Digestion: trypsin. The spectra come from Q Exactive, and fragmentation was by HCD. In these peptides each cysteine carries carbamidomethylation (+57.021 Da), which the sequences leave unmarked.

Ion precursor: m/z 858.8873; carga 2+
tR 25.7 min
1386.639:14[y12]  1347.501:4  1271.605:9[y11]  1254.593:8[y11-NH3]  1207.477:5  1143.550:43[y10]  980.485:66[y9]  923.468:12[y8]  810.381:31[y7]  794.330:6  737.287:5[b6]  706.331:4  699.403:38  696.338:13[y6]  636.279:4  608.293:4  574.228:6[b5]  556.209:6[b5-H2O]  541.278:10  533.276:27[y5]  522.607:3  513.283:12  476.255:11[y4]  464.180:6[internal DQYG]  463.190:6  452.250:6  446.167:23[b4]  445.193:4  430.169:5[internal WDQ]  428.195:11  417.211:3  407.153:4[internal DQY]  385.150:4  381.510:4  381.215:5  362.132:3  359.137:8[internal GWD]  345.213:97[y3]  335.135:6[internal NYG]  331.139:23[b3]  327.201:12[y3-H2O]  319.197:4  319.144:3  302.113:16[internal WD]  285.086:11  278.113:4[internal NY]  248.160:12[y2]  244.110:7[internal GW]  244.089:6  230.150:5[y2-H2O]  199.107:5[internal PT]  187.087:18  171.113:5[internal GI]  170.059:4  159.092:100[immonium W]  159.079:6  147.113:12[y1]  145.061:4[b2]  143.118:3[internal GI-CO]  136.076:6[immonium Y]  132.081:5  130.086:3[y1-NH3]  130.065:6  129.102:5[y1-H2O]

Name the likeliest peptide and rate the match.
SGWDQYGINYGMPTK (very strong, 99%)

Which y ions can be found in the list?
y1, y2, y3, y4, y5, y6, y7, y8, y9, y10, y11 and y12.

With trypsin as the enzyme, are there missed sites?
No missed cleavages.

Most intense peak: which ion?
The peak at m/z 159.092 is the ion immonium W, which here means the immonium ion of tryptophan.